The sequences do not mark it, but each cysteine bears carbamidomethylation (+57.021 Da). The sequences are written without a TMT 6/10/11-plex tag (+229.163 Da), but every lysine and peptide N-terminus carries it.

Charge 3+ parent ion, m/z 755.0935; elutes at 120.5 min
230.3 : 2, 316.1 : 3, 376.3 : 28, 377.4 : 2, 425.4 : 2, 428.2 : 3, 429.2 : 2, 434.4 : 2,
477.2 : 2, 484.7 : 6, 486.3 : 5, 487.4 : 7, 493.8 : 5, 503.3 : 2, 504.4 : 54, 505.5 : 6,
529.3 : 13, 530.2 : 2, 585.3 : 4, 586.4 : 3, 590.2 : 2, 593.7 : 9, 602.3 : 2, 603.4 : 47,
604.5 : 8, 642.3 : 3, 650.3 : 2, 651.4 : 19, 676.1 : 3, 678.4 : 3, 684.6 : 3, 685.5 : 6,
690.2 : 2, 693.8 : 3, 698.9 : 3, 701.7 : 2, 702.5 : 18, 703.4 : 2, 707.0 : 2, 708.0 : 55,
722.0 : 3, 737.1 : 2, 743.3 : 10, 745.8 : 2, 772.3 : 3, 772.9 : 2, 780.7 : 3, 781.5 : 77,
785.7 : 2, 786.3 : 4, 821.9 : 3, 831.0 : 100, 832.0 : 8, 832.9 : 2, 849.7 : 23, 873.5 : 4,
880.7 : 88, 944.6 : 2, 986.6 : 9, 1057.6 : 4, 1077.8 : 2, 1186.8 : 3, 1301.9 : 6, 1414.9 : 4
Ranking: {"AQQQSTLAEDIFVVQK": "secure"}
Monoisotopic mass: 2262.2625 Da
Error: -1.7 ppm
Matched intensity: 85%
Bonds covered: 10 of 15
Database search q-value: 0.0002
Protein match: Coatomer subunit zeta (PAPYR_1761, A0ABQ8US36)
Taxon: Paratrimastix pyriformis
Peak assignments: 376.3 is y1 | 377.4 is y1 M+1 | 486.3 is y2-H2O | 487.4 is y2-NH3 | 504.4 is y2 | 505.5 is y2 M+1 | 529.3 is a3 or b8^2 | 593.7 is b9^2 | 603.4 is y3 | 604.5 is y3 M+1 | 651.4 is b10^2 | 684.6 is y4-H2O | 698.9 is b11-H2O^2 | 702.5 is y4 | 703.4 is y4 M+1 | 708.0 is b11^2 | 781.5 is b12^2 | 831.0 is b13^2 | 849.7 is y5 | 873.5 is b6 | 880.7 is b14^2 | 986.6 is b7 | 1057.6 is b8 | 1077.8 is y7 | 1186.8 is b9 | 1301.9 is b10 | 1414.9 is b11

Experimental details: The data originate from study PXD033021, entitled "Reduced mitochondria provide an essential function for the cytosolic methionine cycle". Derived from Paratrimastix pyriformis. Conditions of this sample: material: cells; tmt channels: differential centrifugation subcellular fractions (LOPIT). The peptides come from proteins digested with trypsin. Instrument: Orbitrap Fusion; fragmentation: CID. Fragments were measured at unit resolution, so match them within 0.5 m/z.